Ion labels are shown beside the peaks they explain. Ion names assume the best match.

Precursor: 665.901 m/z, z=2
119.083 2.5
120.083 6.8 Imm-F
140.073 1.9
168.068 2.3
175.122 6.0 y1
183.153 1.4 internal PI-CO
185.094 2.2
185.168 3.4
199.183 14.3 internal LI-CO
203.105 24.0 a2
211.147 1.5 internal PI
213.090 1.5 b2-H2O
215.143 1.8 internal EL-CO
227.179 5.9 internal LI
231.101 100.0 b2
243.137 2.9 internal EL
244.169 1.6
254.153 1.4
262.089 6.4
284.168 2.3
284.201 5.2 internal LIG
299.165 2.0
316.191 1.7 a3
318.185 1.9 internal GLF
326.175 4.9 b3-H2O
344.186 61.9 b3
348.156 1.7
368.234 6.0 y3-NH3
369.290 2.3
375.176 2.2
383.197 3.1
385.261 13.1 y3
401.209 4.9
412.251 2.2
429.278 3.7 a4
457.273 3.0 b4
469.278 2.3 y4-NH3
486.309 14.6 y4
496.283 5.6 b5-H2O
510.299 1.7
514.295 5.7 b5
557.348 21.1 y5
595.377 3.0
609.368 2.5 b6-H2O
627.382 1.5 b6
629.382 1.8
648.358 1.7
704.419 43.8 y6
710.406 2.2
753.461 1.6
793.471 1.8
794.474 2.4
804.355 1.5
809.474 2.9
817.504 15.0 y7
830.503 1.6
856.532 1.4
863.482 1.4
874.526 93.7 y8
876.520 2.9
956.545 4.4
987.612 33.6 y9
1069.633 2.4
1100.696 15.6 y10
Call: TELIGLFATPIR
Estimated confidence: 99%
Modified residues: none | Calculated monoisotopic mass: 1329.7656 Da | Intensity explained: 87% | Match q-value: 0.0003 | Stretches of unproven order: T1-E2, P10-I11

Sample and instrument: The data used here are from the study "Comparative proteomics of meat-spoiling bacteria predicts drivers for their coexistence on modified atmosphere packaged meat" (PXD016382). Experimental condition: material: bacterial cells; medium: meat simulation medium; time: exponential growth phase. Digestion was done with trypsin. How were the spectra acquired? On Q Exactive HF-X, using HCD.